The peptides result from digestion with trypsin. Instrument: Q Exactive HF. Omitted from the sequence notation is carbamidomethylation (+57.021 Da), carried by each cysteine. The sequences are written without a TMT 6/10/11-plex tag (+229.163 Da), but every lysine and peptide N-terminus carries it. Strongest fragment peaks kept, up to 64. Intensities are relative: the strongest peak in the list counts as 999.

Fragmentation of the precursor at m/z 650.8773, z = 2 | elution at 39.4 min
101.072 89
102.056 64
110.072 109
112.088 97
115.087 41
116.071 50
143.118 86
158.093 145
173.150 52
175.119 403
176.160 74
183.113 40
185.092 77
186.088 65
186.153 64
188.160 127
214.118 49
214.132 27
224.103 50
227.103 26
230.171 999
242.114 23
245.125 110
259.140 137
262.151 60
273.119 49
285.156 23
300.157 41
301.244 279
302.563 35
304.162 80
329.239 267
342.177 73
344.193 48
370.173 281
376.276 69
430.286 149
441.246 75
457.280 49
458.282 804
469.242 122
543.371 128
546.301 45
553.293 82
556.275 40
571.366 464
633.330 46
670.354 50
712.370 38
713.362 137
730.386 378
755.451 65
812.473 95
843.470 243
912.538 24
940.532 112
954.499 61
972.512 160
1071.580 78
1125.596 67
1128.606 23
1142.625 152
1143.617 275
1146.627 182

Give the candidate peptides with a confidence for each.
1) VEIPSGQVSR, probability 99%

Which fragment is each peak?
101.072 [Q immonium] | 102.056 [E immonium] | 112.088 [R-NH3 immonium] | 158.093 [y1-NH3] | 175.119 [y1] | 185.092 [PS internal] | 186.088 [GQ internal] | 224.103 [PSG-H2O internal] | 230.171 [cleaved tag] | 242.114 [PSG internal] | 245.125 [y2-NH3] | 262.151 [y2] | 273.119 [SGQ internal] | 285.156 [GQV internal] | 301.244 [a1] | 329.239 [b1] | 344.193 [y3-NH3] | 370.173 [PSGQ internal] | 430.286 [a2] | 458.282 [b2] | 469.242 [PSGQV internal] | 543.371 [a3] | 546.301 [y5] | 556.275 [PSGQVS internal] | 571.366 [b3] | 633.330 [y6] | 712.370 [y7-H2O] | 713.362 [y7-NH3] | 730.386 [y7] | 755.451 [b5] | 812.473 [b6] | 843.470 [y8] | 912.538 [a7] | 940.532 [b7] | 954.499 [y9-H2O] | 972.512 [y9]